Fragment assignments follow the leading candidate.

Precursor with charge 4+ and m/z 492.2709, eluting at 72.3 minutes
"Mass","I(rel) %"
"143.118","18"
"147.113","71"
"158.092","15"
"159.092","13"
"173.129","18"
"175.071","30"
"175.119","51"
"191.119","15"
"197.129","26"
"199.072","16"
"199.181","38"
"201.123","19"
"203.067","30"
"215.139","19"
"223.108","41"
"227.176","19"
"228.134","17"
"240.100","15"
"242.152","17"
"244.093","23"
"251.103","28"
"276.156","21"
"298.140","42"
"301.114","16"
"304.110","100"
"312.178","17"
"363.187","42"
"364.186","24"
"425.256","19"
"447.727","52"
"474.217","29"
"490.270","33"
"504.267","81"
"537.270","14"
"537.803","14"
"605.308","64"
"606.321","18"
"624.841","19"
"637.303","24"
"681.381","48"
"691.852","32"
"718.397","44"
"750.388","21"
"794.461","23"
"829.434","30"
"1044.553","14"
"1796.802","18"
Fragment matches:
m/z 147.113: y1
m/z 191.119: b3-H2O²⁺
m/z 276.156: y2
m/z 363.187: y3
m/z 447.727: b8²⁺
m/z 474.217: y4-H2O
m/z 504.267: b9²⁺
m/z 605.308: y5
m/z 624.841: b11²⁺
m/z 681.381: b12²⁺
m/z 718.397: y6
m/z 829.434: y7-NH3
Candidates:
#1 RLEAAHTDLLQLLESEK (probable)
Molecular formula: C85H144N24O29
Theoretical neutral mass: 1965.0531 Da
Error: +0.7 ppm
Explained intensity: 37%
Bonds covered: 7 of 16
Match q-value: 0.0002
Source protein: Tubulin-specific chaperone A (TBCA, P48427)
Organism: Bos taurus
Measured neutral mass: 1965.054 Da
Residues whose order the peaks leave open: R1-D8, L10-Q11, L13-E14

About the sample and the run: The sample material stems from Bos taurus. Experimental condition: material: anterior pituitary; time: 21 weeks of age. The peptides result from digestion with trypsin. Fragmentation by HCD; spectra measured on Q Exactive HF.